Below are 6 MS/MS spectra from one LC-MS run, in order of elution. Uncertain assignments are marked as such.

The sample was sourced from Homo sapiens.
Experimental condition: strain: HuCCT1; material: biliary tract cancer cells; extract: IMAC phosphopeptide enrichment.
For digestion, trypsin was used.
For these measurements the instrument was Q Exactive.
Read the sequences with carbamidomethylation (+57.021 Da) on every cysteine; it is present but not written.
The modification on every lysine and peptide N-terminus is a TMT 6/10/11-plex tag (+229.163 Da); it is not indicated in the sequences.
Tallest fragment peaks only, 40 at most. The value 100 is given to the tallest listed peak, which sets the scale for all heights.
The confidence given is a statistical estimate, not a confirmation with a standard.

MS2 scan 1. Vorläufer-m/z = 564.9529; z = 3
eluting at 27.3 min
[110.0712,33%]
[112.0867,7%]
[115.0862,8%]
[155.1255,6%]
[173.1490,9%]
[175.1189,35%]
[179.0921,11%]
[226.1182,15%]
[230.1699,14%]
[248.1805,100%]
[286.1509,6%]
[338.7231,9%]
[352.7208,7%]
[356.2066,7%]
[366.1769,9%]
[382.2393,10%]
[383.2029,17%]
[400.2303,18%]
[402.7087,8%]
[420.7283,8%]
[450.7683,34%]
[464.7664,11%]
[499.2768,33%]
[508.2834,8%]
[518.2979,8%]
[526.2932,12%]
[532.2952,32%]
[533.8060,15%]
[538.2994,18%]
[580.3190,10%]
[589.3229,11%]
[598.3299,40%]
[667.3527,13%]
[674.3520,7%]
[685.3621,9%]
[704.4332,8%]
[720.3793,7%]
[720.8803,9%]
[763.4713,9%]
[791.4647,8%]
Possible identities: unassigned

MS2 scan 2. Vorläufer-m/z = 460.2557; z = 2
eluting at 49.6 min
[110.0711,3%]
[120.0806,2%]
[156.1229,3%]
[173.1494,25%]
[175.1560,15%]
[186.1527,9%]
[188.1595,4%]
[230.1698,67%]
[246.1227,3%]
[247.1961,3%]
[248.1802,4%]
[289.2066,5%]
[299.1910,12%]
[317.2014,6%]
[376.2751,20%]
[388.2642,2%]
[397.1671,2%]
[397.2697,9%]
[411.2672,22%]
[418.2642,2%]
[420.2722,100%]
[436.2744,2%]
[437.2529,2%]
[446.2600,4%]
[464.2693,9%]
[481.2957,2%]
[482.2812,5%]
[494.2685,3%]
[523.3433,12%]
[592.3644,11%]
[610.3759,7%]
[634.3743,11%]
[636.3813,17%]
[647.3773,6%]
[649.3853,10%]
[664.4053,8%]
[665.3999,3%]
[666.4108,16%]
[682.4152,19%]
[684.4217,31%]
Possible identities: none found

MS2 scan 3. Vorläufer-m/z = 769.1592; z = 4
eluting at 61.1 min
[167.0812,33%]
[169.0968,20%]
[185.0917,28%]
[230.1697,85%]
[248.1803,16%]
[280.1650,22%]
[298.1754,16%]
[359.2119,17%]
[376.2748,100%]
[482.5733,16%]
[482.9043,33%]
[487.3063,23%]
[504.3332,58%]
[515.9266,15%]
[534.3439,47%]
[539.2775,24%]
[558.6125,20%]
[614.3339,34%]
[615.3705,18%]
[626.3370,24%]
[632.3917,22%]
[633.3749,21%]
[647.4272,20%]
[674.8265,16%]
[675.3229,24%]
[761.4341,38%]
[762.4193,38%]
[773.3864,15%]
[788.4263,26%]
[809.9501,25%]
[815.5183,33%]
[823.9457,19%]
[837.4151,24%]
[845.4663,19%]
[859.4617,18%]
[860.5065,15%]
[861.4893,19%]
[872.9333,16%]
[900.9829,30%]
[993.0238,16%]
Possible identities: unidentified

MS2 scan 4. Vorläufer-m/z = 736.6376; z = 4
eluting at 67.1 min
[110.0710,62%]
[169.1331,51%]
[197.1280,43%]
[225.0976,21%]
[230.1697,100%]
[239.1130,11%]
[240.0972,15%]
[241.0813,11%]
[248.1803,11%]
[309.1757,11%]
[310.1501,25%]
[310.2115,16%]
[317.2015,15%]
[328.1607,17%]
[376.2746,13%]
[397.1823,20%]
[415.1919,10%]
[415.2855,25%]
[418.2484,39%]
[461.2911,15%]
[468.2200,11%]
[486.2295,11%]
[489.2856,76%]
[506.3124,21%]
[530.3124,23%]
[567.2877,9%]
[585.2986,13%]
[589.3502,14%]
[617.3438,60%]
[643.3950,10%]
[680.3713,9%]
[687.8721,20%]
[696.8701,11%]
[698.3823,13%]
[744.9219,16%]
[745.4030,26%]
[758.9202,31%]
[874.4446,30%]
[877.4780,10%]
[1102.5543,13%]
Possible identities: unassigned

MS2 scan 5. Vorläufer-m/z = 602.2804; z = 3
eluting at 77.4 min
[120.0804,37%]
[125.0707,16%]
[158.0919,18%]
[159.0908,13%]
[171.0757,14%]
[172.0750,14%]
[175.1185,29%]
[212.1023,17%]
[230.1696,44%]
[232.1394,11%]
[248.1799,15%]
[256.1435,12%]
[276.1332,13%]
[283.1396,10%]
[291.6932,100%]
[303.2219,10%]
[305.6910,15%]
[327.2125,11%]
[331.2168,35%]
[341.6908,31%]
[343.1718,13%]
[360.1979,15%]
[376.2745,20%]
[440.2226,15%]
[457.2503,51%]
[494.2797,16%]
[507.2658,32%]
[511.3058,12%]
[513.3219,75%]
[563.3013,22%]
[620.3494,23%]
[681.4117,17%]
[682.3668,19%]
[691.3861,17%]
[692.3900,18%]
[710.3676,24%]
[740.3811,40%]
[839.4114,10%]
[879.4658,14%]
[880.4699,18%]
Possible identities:
1. TYS(ph)FEQPWPNAR - strong, 90%
Intensity explained: 43%
Assignments:
175.12: y1 +R
360.20: y3 +NA
457.25: y4 +P
740.38: y6 +PW
331.22: b1 +T
494.28: b2 +Y
158.09: y1-NH3
343.17: y3-NH3
440.22: y4-NH3
563.30: b3-H3PO4
710.37: b4-H3PO4
839.41: b5-H3PO4
303.22: a1
283.14: int PNA
120.08: Imm-F
159.09: Imm-W
230.17: whole tag

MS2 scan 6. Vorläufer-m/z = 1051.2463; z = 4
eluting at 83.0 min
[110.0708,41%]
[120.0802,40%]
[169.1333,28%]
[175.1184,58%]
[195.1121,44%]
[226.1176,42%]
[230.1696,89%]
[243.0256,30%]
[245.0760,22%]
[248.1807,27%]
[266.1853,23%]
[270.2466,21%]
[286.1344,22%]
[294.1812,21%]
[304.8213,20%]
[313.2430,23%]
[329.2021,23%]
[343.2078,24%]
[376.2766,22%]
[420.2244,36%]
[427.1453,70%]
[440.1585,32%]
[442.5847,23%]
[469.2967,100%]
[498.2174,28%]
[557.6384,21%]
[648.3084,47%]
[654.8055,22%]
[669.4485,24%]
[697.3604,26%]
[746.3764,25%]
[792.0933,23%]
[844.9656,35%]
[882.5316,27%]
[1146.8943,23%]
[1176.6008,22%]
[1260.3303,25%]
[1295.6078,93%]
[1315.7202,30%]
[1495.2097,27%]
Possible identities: no reliable match